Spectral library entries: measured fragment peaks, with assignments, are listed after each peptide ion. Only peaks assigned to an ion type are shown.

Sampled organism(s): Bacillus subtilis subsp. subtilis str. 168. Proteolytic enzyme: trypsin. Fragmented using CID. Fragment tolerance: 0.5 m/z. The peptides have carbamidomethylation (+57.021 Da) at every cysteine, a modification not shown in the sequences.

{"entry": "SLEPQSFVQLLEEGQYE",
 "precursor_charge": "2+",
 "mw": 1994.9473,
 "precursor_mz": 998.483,
 "mz": [754.35, 755.35, 789.36, 867.40, 888.41, 889.46, 963.54, 980.57, 981.55, 1016.65, 1108.56, 1109.61, 1111.68, 1129.69, 1130.65, 1224.79, 1242.79, 1243.82, 1371.89, 1424.68, 1441.77, 1500.91, 1666.86],
 "intensity": [71, 19, 15, 46, 40, 13, 17, 52, 22, 17, 52, 16, 13, 50, 18, 24, 100, 35, 19, 8, 9, 11, 15],
 "assignment": ["y6", "y6 isotope", "b7", "y7", "b8", "b8 isotope", "y8-NH3", "y8", "y8 isotope", "b9", "y9", "y9 isotope", "b10-H2O", "b10", "b10 isotope", "b11-H2O", "b11", "b11 isotope", "b12", "y12-NH3", "y12", "b13", "y14"]}
Est. probability: 99%

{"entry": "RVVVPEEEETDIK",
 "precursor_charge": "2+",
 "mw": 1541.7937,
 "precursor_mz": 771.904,
 "mz": [260.18, 355.26, 426.32, 454.33, 455.37, 476.29, 534.46, 605.36, 680.48, 681.53, 734.35, 763.19, 809.52, 810.51, 863.52, 938.52, 939.57, 1039.59, 1067.58, 1068.58, 1071.53, 1089.52, 1090.52, 1150.72, 1168.66, 1169.63, 1188.69, 1265.75, 1266.64, 1267.69, 1283.66, 1284.67, 1386.79, 1387.86, 1396.75, 1397.76],
 "intensity": [15, 4, 12, 36, 7, 10, 2, 8, 12, 4, 9, 19, 15, 3, 7, 17, 8, 2, 20, 9, 2, 17, 8, 3, 6, 4, 2, 4, 6, 2, 100, 50, 3, 2, 21, 15],
 "assignment": ["y2", "b3", "a4", "b4", "b4 isotope", "y4", "b5-NH3", "y5", "b6", "b6 isotope", "y6", "p-H2O++", "b7", "b7 isotope", "y7", "b8", "b8 isotope", "a9", "b9", "b9 isotope", "y9-H2O", "y9", "y9 isotope", "b10-H2O", "b10", "b10 isotope", "y10", "b11-H2O", "b11-NH3", "b11-NH3 isotope", "b11", "b11 isotope", "y12", "y12 isotope", "b12", "b12 isotope"]}
Est. probability: 99%

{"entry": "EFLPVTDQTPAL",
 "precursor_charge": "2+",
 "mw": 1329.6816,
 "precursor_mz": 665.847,
 "mz": [277.10, 300.20, 372.21, 390.13, 586.38, 644.26, 645.26, 656.49, 687.46, 745.48, 930.42, 941.49, 1031.57],
 "intensity": [10, 28, 17, 28, 25, 51, 9, 47, 34, 47, 23, 100, 81],
 "assignment": ["b2", "y3", "b3-H2O", "b3", "b5", "y6", "y6 isotope", "p-H2O++", "b6", "y7", "b8", "y9", "b9"]}
Est. probability: 99%